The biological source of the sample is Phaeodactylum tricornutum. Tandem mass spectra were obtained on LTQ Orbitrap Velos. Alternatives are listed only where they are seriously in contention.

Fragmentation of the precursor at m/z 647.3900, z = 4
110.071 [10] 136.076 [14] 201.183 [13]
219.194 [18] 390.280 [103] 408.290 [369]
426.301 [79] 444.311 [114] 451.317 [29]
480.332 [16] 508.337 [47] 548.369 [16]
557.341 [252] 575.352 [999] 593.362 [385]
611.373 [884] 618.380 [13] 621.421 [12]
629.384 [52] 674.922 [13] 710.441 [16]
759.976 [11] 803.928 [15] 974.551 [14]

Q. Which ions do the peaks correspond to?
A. 451.317 -> y1 | 508.337 -> y2 | 621.421 -> y3 | 618.380 -> b6 2+ | 674.922 -> b7 2+ | 710.441 -> b8 2+ | 759.976 -> b9 2+ | 974.551 -> b14-H2O 2+

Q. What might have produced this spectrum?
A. (itraq8)-NVGDK(itraq8)IIAVDGSSTIGK(itraq8)
Assignment confidence: 99%

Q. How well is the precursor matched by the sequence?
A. m/z (calc) = 647.3862; error = +5.9 ppm.

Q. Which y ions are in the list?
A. y1, y2 and y3.